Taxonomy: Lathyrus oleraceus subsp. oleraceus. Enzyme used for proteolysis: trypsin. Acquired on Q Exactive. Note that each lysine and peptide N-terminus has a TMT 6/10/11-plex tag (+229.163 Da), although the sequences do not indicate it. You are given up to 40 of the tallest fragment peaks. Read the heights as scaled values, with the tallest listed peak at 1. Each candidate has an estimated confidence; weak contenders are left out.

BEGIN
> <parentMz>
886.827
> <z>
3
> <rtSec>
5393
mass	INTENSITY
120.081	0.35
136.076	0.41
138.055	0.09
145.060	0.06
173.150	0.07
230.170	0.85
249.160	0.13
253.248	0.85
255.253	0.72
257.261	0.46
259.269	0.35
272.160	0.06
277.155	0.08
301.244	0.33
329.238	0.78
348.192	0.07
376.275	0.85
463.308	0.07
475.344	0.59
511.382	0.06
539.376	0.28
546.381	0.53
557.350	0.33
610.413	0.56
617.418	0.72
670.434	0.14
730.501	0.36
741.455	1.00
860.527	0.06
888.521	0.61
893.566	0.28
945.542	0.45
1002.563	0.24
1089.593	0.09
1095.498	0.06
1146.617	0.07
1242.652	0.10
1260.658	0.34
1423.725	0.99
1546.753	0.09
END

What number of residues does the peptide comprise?
A total of 22 residues.

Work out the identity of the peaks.
376.275,y1
475.344,y2
546.381,y3
617.418,y4
730.501,y5
893.566,y6
329.238,b1
539.376,b3
610.413,b4
741.455,b5
888.521,b6
945.542,b7
1002.563,b8
1089.593,b9
1146.617,b10
1260.658,b11
1423.725,b12
1242.652,b11-H2O
301.244,a1
511.382,a3
860.527,a6
145.060,int GS
249.160,int LY-CO
272.160,int SAL
277.155,int LY
348.192,int ALY
120.081,immonium F
136.076,immonium Y
230.170,cleaved tag

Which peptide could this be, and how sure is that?
VPIAMFGGSGNYASALYIAAVK
Probability: 99%

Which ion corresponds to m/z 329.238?
The signal at m/z 329.238 corresponds to b1, namely the first residue (V), charge 1+.

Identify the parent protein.
ATP synthase subunit O, mitochondrial (KIW84_055786, A0A9D5AKD5, Pisum sativum), residues 56 to 77.

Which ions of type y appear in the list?
y1, y2, y3, y4, y5 and y6.